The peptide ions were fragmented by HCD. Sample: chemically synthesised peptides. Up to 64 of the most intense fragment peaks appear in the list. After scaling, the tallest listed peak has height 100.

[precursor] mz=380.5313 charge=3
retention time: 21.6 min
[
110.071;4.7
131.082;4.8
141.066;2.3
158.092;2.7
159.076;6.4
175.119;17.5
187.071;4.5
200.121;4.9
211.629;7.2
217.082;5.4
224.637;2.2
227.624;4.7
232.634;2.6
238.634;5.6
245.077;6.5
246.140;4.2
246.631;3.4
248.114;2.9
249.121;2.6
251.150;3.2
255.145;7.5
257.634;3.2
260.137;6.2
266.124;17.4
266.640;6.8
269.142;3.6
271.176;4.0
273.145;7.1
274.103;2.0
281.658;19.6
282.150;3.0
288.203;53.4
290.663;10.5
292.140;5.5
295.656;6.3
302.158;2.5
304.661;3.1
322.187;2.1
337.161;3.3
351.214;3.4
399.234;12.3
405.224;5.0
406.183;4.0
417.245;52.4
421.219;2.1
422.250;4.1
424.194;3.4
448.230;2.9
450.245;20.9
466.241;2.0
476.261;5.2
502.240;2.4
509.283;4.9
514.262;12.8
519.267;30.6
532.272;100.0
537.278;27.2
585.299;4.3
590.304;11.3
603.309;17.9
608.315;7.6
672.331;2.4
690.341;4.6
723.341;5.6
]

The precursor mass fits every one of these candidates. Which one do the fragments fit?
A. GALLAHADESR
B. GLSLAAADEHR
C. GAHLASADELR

GAHLASADELR, candidate C.

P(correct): 0.99
Peak labels:
- y1, 175.119
- y2, 288.203
- y3, 417.245
- y4, 532.272
- y4 2+, 266.640
- y5, 603.309
- y5 2+, 302.158
- y6, 690.341
- b3, 266.124
- b5, 450.245
- b6, 537.278
- b6 2+, 269.142
- b7, 608.315
- b7 2+, 304.661
- b8, 723.341
- y1-NH3, 158.092
- y2-NH3, 271.176
- y3-H2O, 399.234
- y3-H2O 2+, 200.121
- y4-H2O, 514.262
- y4-H2O 2+, 257.634
- y5-H2O, 585.299
- y6-H2O, 672.331
- y6-NH3 2+, 337.161
- b3-H2O, 248.114
- b6-H2O, 519.267
- b6-H2O 2+, 260.137
- b7-H2O, 590.304
- b7-H2O 2+, 295.656
- a5, 422.250
- a6, 509.283
- internal AS-CO, 131.082
- internal AS-H2O, 141.066
- internal AS, 159.076
- internal AD, 187.071
- internal DE-CO, 217.082
- internal DE, 245.077
- internal HL, 251.150
- internal SAD, 274.103
- internal AHL, 322.187
- immonium H, 110.071